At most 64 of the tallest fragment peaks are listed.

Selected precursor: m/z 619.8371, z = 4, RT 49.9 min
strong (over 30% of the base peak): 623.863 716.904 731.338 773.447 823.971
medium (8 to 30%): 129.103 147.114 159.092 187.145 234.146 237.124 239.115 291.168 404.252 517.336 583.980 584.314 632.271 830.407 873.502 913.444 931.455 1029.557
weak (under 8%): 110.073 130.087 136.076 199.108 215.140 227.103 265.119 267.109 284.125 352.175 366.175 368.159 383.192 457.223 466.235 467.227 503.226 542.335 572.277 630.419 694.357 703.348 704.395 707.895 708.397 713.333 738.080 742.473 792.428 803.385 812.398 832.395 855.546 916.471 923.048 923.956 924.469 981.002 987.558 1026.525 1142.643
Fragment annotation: {"147.11": "y(1) +K", "234.15": "y(2) +S", "291.17": "y(3) +G", "404.25": "y(4) +L", "517.34": "y(5) +L", "630.42": "y(6) +I", "542.34": "y(10) 2+", "623.86": "y(11) 2+ +Y", "716.90": "y(12) 2+ +W", "773.45": "y(13) 2+ +L", "823.97": "y(14) 2+ +T", "873.50": "y(15) 2+ +V", "923.05": "y(16) 2+ +V", "987.56": "y(17) 2+ +E", "704.40": "y(18) 3+ +H", "738.08": "y(19) 3+ +T", "792.43": "y(20) 3+ +Y", "265.12": "b(2) +TY", "503.23": "b(4) +TH", "632.27": "b(5) +E", "731.34": "b(6) +V", "366.18": "b(6) 2+", "830.41": "b(7) +V", "931.46": "b(8) +T", "466.24": "b(8) 2+", "923.96": "b(15) 2+", "129.10": "y(1)-H2O", "130.09": "y(1)-NH3", "707.90": "y(12)-H2O 2+", "708.40": "y(12)-NH3 2+", "713.33": "b(6)-H2O", "812.40": "b(7)-H2O", "913.44": "b(8)-H2O", "457.22": "b(8)-H2O 2+", "1026.53": "b(9)-H2O", "237.12": "a(2)", "703.35": "a(6)", "187.15": "int(TL-CO)", "199.11": "int(PE-CO)", "215.14": "int(TL)", "227.10": "int(PE)", "239.12": "int(TH)", "267.11": "int(HE)", "368.16": "int(THE)", "467.23": "int(THEV)", "110.07": "imm. H", "136.08": "imm. Y", "159.09": "imm. W"}
Sequences that fit: {"TYTHEVVTLWYRAPEILLGSK": "secure"}
Molecular formula: C116H178N28O32
Order not shown by the fragments: R12-E15

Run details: Source species: Homo sapiens. The digesting enzyme was trypsin. Fragmentation was done with HCD.